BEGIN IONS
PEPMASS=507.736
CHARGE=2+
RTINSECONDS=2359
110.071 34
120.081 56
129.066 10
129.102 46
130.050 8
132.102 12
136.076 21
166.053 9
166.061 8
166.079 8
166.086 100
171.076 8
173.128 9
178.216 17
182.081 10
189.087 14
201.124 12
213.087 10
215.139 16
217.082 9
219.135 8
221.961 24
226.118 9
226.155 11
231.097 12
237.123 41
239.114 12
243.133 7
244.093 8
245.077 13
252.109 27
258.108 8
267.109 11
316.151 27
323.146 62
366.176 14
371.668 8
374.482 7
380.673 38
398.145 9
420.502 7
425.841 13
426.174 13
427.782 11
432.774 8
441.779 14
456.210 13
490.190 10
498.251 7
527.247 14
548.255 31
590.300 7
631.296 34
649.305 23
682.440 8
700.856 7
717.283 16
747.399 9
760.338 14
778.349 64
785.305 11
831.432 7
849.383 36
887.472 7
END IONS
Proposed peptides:
1. NHAPGATEAF	0.99
Chemical formula: C44H63N13O15
Calculated mass: 1013.4567 Da
Bond coverage: 7 of 9
From protein: DnaJ homolog subfamily B member 12 (DNAJB12, Q9NXW2)
Species: Homo sapiens
Neutral mass: 1013.457 Da
Identified fragments: imm H (110.07) | imm F (120.08) | int GA (129.07) | y1 (166.09) | int TE-H2O (213.09) | int APG (226.12) | int TE (231.10) | y2 (237.12) | b5++ (239.11) | b2 (252.11) | b7-H2O++ (316.15) | b3 (323.15) | b8-H2O++ (380.67) | int PGATE (456.21) | int PGATEA (527.25) | b6 (548.26) | b7-H2O (631.30) | b7 (649.31) | b8-H2O (760.34) | b8 (778.35) | b9 (849.38)

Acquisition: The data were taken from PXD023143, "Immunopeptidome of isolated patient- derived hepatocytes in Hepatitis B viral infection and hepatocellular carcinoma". The sample under study is from Homo sapiens. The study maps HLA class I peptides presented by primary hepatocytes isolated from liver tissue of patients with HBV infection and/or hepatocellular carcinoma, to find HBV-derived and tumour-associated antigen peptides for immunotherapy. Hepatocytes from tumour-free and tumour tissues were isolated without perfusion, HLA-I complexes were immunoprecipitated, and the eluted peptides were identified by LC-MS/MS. Recorded for this sample: extract: HLA-I bound peptides (immunoprecipitation). Sample preparation did not include digestion with a protease. Instrument and fragmentation method: Orbitrap Fusion Lumos, HCD.